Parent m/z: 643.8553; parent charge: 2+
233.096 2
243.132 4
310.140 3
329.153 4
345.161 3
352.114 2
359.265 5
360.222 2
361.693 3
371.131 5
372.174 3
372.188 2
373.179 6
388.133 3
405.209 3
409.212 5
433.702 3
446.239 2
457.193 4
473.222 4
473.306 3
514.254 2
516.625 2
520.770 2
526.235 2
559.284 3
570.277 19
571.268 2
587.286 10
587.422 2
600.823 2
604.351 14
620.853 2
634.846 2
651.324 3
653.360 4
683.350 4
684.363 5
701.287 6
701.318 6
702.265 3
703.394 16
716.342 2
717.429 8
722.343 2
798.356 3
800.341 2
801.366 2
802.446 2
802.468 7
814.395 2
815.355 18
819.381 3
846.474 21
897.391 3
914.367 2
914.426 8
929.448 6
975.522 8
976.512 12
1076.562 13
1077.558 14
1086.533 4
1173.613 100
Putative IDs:
1) IPTEEIMNVLK (0.99)
Modified residues: none | Calculated monoisotopic mass: 1285.6952 Da | Error: +0.7 ppm | Share of listed intensity explained: 56% | Bond coverage: 8 of 10 | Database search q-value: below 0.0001 | Neutral mass: 1285.696 Da | Residues whose order the peaks leave open: V9-K11
Ions assigned: 243.132: int(EI); 345.161: int(MNV); 359.265: y3+; 372.174: int(EEI); 457.193: int(PTEE); 473.222: int(TEEI); 473.306: y4+; 570.277: b5+; 604.351: y5+; 634.846: prec-H2O++; 683.350: b6+; 701.318: int(PTEEIM); 717.429: y6+; 814.395: b7+; 846.474: y7+; 975.522: y8+; 1076.562: y9+; 1077.558: y9+ M+1; 1173.613: y10+

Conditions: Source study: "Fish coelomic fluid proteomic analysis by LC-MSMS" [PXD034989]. Proteolysis was carried out with trypsin. MS/MS acquired on timsTOF Pro.